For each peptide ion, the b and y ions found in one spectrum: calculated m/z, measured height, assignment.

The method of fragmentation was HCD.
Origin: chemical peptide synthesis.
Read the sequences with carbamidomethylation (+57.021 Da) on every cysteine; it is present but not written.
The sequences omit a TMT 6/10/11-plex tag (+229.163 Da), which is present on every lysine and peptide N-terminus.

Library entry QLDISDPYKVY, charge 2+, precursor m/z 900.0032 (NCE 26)
358.23 9 b1
471.31 6 b2
586.34 25 b3
638.41 3 y3
699.42 8 b4
759.93 28 b9^2
786.46 5 b5
809.47 46 b10^2
898.52 100 y5
901.48 92 b6
1013.55 5 y6
1100.58 9 y7
1161.60 2 b8
1213.67 18 y8
1328.69 7 y9
1441.78 8 y10

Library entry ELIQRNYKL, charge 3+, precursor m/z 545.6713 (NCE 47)
132.10 2 y1
359.21 84 b1
435.27 7 b5^2
461.79 2 y5^2
472.30 100 b2
489.36 24 y2
492.30 4 b6^2
525.82 3 y6^2
573.83 2 b7^2
582.36 6 y7^2
585.38 42 b3
638.90 4 y8^2
652.42 10 y3
713.44 13 b4
766.47 9 y4
1146.65 1 b7

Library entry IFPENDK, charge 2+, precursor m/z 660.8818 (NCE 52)
343.25 100 b1
376.28 62 y1
490.32 15 b2
491.30 9 y2
605.35 9 y3
734.39 4 y4
831.44 5 y5

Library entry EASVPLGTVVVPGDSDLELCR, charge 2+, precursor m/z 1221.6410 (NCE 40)
175.12 13 y1
335.15 4 y2
359.21 30 b1
430.25 35 b2
448.23 13 y3
517.28 100 b3
577.28 4 y4
616.35 43 b4
690.36 46 y5
713.40 4 b5
805.39 3 y6
826.49 5 b6
883.51 5 b7
892.42 38 y7
984.56 6 b8
1064.47 2 y9
1083.62 4 b9
1161.52 31 y10
1182.69 5 b10
1260.59 8 y11
1281.76 3 b11
1359.66 5 y12
1458.73 3 y13
1616.79 5 y15
1729.88 3 y16
1826.93 15 y17

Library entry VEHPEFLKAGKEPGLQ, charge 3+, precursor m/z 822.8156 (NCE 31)
147.08 8 y1
329.24 33 b1
411.22 8 b5^2
414.23 42 y4
458.28 67 b2
595.34 75 b3
693.43 17 y9^2
719.93 50 b8^2
749.97 17 y10^2
755.45 33 b9^2
821.44 17 b5
936.55 100 y13^2
957.56 17 y7
962.58 8 b11^2
1005.08 33 y14^2
1027.11 33 b12^2
1028.59 25 y8
1069.60 25 y15^2
1081.59 8 b7

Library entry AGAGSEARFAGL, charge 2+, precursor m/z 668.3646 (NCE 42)
132.10 16 y1
189.12 27 y2
260.16 9 y3
301.21 48 b1
358.23 28 b2
407.23 5 y4
429.27 28 b3
465.25 44 b8^2
486.29 36 b4
538.79 6 b9^2
563.33 7 y5
573.32 53 b5
602.82 7 b11^2
634.37 74 y6
702.36 100 b6
763.41 7 y7
773.40 31 b7
850.44 5 y8
907.46 16 y9
978.50 8 y10
1035.52 33 y11

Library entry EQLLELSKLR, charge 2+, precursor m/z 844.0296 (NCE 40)
175.12 52 y1
288.20 9 y2
359.21 93 b1
423.29 4 y5^2
487.27 100 b2
544.36 3 y7^2
600.36 58 b3
600.90 3 y8^2
645.46 9 y3
664.93 8 y9^2
700.43 16 b8^2
713.44 41 b4
732.49 17 y4
756.97 13 b9^2
842.48 53 b5
845.58 49 y5
955.57 24 b6
974.62 30 y6
1042.60 14 b7
1087.70 43 y7
1200.79 29 y8
1328.85 36 y9
1399.86 3 b8
1512.94 31 b9

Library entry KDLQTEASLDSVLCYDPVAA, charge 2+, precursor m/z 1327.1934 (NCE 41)
161.09 4 y2
260.16 2 y3
357.21 12 y4
472.24 1 y5
587.43 13 b1
702.46 59 b2
780.44 100 b10^2
815.54 5 b3
823.95 33 b11^2
873.49 3 b12^2
943.60 24 b4
1044.65 7 b5
1173.69 19 b6
1244.73 11 b7
1331.76 7 b8
1559.87 7 b10

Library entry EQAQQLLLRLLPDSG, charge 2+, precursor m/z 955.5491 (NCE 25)
359.21 7 b1
375.15 19 y4
487.27 4 b2
488.24 2 y5
558.31 3 b3
655.39 5 b9^2
686.37 3 b4
711.94 9 b10^2
757.42 4 y7
768.48 78 b11^2
814.43 3 b5
817.00 2 b12^2
870.50 3 y8
874.52 100 b13^2
918.03 9 b14^2
927.51 5 b6
1040.59 3 b7
1096.67 2 y10
1153.68 3 b8
1352.79 2 y12
1423.83 2 y13
1535.95 6 b11
1551.89 2 y14